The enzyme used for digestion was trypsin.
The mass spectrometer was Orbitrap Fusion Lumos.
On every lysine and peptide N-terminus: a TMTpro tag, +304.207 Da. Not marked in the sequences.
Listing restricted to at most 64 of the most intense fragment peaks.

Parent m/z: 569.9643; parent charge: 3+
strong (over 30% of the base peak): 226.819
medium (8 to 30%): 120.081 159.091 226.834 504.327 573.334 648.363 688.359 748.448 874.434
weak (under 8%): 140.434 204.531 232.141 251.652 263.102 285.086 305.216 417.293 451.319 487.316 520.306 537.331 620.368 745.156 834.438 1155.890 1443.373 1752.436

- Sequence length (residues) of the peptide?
  11 residues.

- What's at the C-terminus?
  Arginine [R].

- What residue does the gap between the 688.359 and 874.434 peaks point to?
  Difference 186.075, in line with tryptophan (W) (residue mass 186.079).

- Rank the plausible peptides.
  1. TNQWWDIVEGR	near certain, 99%

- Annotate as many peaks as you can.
  imm W = 159.091, y_2 = 232.141, tag ion = 305.216, b_2 = 520.306, y_5 = 573.334, a_3 = 620.368, b_3 = 648.363, y_6 = 688.359, b_4 = 834.438, y_7 = 874.434

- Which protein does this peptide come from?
  Replication restart protein PriA (priA, Q6MGZ0), residues 215 to 225.

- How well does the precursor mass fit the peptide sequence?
  A theoretical m/z of 569.9640 puts the error at +0.6 ppm.